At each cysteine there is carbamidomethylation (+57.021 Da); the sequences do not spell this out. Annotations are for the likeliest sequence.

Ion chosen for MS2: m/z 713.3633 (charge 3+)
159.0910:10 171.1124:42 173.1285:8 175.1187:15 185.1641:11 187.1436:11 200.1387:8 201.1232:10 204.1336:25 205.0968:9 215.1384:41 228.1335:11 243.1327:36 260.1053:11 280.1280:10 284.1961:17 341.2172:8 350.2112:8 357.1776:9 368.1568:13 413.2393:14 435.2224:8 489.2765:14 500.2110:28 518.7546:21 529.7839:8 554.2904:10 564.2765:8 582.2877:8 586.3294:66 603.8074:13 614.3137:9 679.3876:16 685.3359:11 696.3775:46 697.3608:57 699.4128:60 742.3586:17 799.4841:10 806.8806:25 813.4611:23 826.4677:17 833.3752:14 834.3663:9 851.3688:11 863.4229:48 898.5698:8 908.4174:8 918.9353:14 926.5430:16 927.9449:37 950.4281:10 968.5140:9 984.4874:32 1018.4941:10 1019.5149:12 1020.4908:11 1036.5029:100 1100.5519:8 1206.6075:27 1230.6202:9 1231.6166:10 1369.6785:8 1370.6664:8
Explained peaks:
204.1336,y2 +GK
1036.5029,y9
518.7546,y9²⁺
1206.6075,y11 +GL
603.8074,y11²⁺
1369.6785,y12 +Y
685.3359,y12²⁺
742.3586,y13²⁺ +N
806.8806,y14²⁺ +E
863.4229,y15²⁺ +L
927.9449,y16²⁺ +E
984.4874,y17²⁺ +I
171.1124,b2 +AV
284.1961,b3 +I
413.2393,b4 +E
1018.4941,y9-H2O
918.9353,y16-H2O²⁺
357.1776,int(LEN)
Peptide matches:
1. AVIELENYGLPFSRTEDGK, near certain
PTMs: none; Chemical formula: C95H148N24O32; Calculated monoisotopic mass: 2137.0691 Da; Precursor mass error: -0.5 ppm; Explained intensity: 39%; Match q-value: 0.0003; From protein: Succinate dehydrogenase [ubiquinone] flavoprotein subunit 1, mitochondrial (LOC107795955, A0AC58T294); Position in protein: 132-150

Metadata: The analysed material came from Nicotiana benthamiana. Proteins were subjected to digestion with trypsin. Fragmentation by HCD; spectra measured on Q Exactive.